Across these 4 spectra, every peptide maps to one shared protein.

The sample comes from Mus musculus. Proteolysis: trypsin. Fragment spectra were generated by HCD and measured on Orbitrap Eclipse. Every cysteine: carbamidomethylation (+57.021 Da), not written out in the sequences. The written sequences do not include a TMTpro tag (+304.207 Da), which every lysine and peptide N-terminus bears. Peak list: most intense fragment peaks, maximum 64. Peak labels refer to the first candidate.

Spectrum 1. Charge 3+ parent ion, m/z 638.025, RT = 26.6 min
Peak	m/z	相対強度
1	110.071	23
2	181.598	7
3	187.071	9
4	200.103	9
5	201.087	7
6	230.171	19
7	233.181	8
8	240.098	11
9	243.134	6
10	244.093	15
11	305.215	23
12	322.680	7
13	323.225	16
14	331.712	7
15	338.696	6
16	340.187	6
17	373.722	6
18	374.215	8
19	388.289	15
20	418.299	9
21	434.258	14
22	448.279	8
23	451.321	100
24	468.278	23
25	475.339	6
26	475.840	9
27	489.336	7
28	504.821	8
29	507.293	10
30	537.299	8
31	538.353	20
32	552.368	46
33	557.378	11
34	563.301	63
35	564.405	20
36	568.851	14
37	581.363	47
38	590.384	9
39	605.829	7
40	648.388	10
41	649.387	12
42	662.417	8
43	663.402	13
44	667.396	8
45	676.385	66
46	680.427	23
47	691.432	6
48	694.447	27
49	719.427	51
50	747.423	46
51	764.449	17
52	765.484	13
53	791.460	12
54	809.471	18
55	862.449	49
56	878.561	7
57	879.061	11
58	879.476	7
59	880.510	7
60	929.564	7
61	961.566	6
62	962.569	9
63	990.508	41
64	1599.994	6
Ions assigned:
187.071 → AD internal
243.134 → EL internal
244.093 → DQ internal
305.215 → tag ion
331.712 → y3-H2O^2+
434.258 → b1
451.321 → y1
552.368 → y2
563.301 → b2
648.388 → a3
662.417 → y3-H2O
663.402 → y3-NH3
676.385 → b3
680.427 → y3
719.427 → a4
747.423 → b4
791.460 → y4-H2O
809.471 → y4
862.449 → b5
990.508 → b6
What it could be:
1. EELADQLEQTK (near certain)

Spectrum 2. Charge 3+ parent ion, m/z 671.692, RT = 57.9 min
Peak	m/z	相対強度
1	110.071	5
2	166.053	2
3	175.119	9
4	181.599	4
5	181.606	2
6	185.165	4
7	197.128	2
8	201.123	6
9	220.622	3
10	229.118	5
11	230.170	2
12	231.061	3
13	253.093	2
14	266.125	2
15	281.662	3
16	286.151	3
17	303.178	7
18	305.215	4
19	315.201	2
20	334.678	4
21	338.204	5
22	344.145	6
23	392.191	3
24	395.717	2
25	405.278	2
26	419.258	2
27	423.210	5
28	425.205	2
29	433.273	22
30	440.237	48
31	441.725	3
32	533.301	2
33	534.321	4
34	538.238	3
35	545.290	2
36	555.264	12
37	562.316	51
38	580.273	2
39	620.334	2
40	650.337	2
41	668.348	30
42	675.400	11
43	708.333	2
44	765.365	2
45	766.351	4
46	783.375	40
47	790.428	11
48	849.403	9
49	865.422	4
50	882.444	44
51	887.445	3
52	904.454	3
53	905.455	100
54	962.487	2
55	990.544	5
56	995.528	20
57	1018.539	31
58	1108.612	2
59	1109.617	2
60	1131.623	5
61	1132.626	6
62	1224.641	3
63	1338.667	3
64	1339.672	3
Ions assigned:
110.071 → imm(H)
175.119 → y1
201.123 → LD-CO internal
220.622 → y3^2+
229.118 → LD internal
231.061 → DD internal
253.093 → DH internal
266.125 → HQ internal
286.151 → y2-NH3
303.178 → y2
305.215 → tag ion
334.678 → y5^2+
344.145 → LDD internal
392.191 → y6^2+
405.278 → a1
423.210 → y3-NH3
433.273 → b1
440.237 → y3
441.725 → y7^2+
534.321 → a2
538.238 → y4-NH3
545.290 → b2-NH3
555.264 → y4
562.316 → b2
650.337 → y5-H2O
668.348 → y5
675.400 → b3
765.365 → y6-H2O
766.351 → y6-NH3
783.375 → y6
790.428 → b4
865.422 → y7-NH3
882.444 → y7
887.445 → b5-H2O
905.455 → b5
990.544 → a6
995.528 → y8
1018.539 → b6
1108.612 → y9
1109.617 → y9 13C
1131.623 → b7
1132.626 → b7 13C
1338.667 → y11
1339.672 → y11 13C
What it could be:
1. QELDDLLVDLDHQR (near certain)

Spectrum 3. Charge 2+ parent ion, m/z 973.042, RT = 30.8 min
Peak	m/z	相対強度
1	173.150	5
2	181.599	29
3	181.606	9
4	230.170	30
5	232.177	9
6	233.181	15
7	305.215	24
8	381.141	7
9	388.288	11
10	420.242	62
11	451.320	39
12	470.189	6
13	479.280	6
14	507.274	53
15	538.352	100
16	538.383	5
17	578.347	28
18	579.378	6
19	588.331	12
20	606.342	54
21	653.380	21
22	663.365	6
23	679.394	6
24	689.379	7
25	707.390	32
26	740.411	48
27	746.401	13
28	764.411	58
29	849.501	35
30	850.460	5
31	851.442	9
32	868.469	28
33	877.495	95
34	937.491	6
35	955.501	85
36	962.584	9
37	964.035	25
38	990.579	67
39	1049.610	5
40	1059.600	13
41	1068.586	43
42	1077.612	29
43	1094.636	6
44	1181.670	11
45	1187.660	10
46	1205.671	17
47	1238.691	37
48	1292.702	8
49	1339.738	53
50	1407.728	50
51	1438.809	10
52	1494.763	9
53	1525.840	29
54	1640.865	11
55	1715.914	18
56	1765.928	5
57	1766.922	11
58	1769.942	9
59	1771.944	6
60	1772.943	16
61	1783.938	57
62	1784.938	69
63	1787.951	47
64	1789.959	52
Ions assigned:
305.215 → tag ion
420.242 → b1
451.320 → y1
479.280 → a2
507.274 → b2
538.352 → y2
578.347 → a3
588.331 → b3-H2O
606.342 → b3
653.380 → y3
679.394 → a4
689.379 → b4-H2O
707.390 → b4
740.411 → y4
746.401 → b5-H2O
764.411 → b5
849.501 → a6
850.460 → y5-H2O
851.442 → y5-NH3
868.469 → y5
877.495 → b6
937.491 → y6-H2O
955.501 → y6
962.584 → a7
964.035 → parent-H2O^2+
990.579 → b7
1049.610 → a8
1059.600 → b8-H2O
1068.586 → y7
1077.612 → b8
1181.670 → y8
1187.660 → b9-H2O
1205.671 → b9
1238.691 → y9
1292.702 → b10
1339.738 → y10
1407.728 → b11
1438.809 → y11
1494.763 → b12
1525.840 → y12
What it could be:
1. DSVTGLLSQSDSK (near certain)

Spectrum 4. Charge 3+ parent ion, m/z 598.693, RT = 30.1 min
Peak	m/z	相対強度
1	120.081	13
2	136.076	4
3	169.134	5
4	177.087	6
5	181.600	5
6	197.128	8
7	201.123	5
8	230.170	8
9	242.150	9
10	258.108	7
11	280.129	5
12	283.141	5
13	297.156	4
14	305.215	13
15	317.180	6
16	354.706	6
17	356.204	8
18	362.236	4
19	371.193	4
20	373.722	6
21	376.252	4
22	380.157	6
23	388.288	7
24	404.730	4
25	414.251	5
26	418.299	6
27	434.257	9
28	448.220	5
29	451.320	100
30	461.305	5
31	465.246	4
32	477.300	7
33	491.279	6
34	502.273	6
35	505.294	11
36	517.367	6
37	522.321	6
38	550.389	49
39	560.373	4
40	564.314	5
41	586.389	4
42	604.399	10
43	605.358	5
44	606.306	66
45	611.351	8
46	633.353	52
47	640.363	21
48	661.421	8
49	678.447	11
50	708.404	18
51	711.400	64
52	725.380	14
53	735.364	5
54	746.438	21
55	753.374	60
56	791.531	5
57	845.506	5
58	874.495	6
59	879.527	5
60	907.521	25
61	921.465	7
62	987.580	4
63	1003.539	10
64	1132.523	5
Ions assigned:
305.215 → tag ion
371.193 → LQE internal
434.257 → b1
451.320 → y1
477.300 → a2
505.294 → b2
550.389 → y2
605.358 → a3
633.353 → b3
661.421 → y3-NH3
678.447 → y3
746.438 → b4
791.531 → y4
874.495 → b5
1003.539 → b6
What it could be:
1. EAQLQELQVK (near certain)

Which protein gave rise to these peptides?
Myosin-9 (Myh9, Q8VDD5).